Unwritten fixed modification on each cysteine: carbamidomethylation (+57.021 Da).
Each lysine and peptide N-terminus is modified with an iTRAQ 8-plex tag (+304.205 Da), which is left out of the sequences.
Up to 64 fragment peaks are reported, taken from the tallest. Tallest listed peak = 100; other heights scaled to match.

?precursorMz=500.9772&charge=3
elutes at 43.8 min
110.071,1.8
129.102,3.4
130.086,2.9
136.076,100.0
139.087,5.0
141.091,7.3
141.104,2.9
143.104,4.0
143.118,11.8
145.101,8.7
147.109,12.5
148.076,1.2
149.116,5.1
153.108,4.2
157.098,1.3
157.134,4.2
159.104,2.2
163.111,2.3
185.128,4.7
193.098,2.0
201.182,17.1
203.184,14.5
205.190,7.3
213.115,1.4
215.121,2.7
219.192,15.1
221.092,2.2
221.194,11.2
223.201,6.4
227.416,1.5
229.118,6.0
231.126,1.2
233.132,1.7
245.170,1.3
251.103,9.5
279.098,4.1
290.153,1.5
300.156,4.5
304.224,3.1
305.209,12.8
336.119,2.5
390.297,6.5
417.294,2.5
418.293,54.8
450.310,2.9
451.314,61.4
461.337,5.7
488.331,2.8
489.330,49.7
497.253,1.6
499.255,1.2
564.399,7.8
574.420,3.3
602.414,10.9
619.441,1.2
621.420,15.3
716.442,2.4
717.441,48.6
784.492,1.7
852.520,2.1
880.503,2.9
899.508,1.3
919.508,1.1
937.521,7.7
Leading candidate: LALDYGIK
Assignment confidence: 0.50
Other possibilities: LAIDYGIK [0.50]
I/L variants: identical fragment masses.
Explained peaks for the leading candidate: 136.08 Imm-Y | 157.13 internal AL-CO | 185.13 internal AL | 221.09 internal YG | 229.12 internal LD | 251.10 internal DY-CO | 279.10 internal DY | 305.21 tag ion | 336.12 internal DYG | 390.30 a1 | 418.29 b1 | 451.31 y1 | 461.34 a2 | 489.33 b2 | 564.40 y2 | 574.42 a3 | 602.41 b3 | 621.42 y3 | 717.44 b4 | 880.50 b5 | 899.51 y5 | 919.51 b6-H2O | 937.52 b6

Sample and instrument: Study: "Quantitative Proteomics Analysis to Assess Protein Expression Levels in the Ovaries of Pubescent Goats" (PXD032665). The origin of the sample is Capra hircus. Experimental condition: strain: Anhui white goat; material: ovary; itraq mix: prepubertal and pubertal ovaries. Proteolysis was carried out with trypsin. Spectrometer: Q Exactive HF.